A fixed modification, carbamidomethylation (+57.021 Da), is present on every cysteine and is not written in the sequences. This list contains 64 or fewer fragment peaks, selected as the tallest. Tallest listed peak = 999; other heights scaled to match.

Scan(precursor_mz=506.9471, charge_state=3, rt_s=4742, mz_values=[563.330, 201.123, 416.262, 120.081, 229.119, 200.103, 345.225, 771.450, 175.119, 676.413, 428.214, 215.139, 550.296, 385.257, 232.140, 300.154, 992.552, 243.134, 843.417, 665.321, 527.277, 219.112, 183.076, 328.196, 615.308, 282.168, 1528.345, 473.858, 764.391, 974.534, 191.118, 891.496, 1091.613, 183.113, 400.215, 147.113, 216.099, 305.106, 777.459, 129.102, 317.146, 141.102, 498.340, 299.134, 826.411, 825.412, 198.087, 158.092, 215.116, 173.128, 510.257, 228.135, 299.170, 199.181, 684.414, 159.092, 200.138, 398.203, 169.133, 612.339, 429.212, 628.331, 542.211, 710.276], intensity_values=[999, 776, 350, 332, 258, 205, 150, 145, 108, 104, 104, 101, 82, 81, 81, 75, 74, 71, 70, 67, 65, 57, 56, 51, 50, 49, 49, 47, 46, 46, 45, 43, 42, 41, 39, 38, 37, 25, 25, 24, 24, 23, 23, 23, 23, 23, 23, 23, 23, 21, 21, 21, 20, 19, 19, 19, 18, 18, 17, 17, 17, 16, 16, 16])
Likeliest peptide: DIAQVTNTLFALGR (0.99)
Mass error: -0.5 ppm
Bond coverage: 12 of 13
From protein: Calponin-homology (CH) domain-containing protein (PSYICH_LOCUS7591, A0A9P0CUG5)
Protein positions: 107-120
Organism: Psylliodes chrysocephalus
Order not shown by the fragments: D1-I2
Annotation: 120.081 F immonium | 158.092 y1-17 | 175.119 y1 | 191.118 internal FA-28 | 198.087 internal TN-18 | 200.103 internal AQ | 200.138 internal QV-28 | 201.123 a2 | 215.116 y2-17 | 215.139 internal TL | 216.099 internal TN | 219.112 internal FA | 228.135 internal QV | 229.119 b2 | 232.140 y2 | 282.168 y5^2 | 299.134 internal TNT-18 | 299.170 internal AQV | 300.154 b3 | 317.146 internal TNT | 328.196 y3-17 | 345.225 y3 | 416.262 y4 | 428.214 b4 | 510.257 b5-17 | 527.277 b5 | 563.330 y5 | 628.331 b6 | 676.413 y6 | 777.459 y7 | 825.412 b8-18 | 826.411 b8-18 isotope | 843.417 b8 | 891.496 y8 | 974.534 y9-18 | 992.552 y9 | 1091.613 y10

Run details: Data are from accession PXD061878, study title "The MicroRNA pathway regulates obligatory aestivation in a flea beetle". The biological source of the sample is Psylliodes chrysocephalus. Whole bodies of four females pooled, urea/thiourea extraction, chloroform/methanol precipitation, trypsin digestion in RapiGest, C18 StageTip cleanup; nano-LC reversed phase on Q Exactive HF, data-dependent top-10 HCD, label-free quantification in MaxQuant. Sample details: material: whole body, adult females (pool of 4). Enzymatic digestion was performed using trypsin. Fragment ions were generated by HCD.